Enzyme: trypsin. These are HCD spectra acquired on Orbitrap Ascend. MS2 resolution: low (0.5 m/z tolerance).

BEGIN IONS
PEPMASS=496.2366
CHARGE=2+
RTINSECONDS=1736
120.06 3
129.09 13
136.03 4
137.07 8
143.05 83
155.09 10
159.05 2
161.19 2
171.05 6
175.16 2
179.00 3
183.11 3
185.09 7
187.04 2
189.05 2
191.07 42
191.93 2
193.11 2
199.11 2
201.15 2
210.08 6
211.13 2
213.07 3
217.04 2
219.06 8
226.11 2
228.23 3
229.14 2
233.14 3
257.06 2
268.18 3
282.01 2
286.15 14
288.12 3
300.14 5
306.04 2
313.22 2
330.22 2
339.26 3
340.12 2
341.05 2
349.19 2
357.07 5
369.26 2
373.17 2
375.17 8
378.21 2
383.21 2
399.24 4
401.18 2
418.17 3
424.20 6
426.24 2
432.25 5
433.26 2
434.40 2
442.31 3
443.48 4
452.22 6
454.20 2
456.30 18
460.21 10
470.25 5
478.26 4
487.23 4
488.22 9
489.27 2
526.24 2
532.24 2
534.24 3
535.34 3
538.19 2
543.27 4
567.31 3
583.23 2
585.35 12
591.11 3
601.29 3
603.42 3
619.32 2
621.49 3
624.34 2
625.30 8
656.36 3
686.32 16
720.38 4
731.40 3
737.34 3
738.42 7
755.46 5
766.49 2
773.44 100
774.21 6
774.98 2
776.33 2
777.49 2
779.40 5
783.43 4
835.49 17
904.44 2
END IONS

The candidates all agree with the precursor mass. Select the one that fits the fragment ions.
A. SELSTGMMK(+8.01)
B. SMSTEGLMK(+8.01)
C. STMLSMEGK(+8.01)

Answer: B
A count of matched b and y ions gives 7 for A, 11 for B and 5 for C.

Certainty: 0.99
Annotation: y1-H2O+ at 137.07, y1+ at 155.09, a2+ at 191.07, b2+ at 219.06, y2-H2O+ at 268.18, y2+ at 286.15, b3-H2O+ at 288.12, y3+ at 399.24, y4+ at 456.30, precursor-NH3++ at 488.22, y5-H2O+ at 567.31, y5+ at 585.35, y6+ at 686.32, y7-H2O+ at 755.46, y7+ at 773.44